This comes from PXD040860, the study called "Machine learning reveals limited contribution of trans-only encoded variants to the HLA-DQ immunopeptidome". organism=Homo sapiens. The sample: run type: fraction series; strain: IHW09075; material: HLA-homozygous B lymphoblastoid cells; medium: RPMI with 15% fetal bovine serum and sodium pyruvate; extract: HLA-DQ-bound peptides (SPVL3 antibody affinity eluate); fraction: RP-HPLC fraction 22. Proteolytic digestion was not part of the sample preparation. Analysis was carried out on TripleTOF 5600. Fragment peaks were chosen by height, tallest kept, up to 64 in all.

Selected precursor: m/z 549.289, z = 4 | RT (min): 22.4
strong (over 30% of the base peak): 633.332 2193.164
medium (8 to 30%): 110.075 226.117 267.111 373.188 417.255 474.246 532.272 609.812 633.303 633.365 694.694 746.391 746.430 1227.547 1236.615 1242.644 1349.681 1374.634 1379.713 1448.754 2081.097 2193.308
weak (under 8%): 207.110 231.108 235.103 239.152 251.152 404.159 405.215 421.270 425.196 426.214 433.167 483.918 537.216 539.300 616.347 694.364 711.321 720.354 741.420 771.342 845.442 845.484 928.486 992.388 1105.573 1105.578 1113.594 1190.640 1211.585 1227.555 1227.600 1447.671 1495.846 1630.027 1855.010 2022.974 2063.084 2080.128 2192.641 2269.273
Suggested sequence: LPQSYLIHEHMVITDRIE [confident, 99%]
PTMs: none; Formula: C98H156N26O29S; Calculated mass: 2193.1252 Da; Share of listed intensity explained: 32%; Bonds covered: 11 of 17; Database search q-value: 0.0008; Source protein: Integral membrane protein 2B (ITM2B, Q9Y287); Species: Homo sapiens
Fragment ions: immonium H = 110.075 | int TDR = 373.188 | y3 = 417.255 | y4 = 532.272 | b10²⁺ = 609.812 | y5 = 633.332 | y17³⁺ = 694.364 | y17³⁺ M+1 = 694.694 | y6 = 746.391 | y7 = 845.484 | y15²⁺ = 928.486 | y9 = 1113.594 | y10 = 1242.644 | b11 = 1349.681 | y11 = 1379.713 | b12 = 1448.754 | y17-H2O = 2063.084 | y17 = 2081.097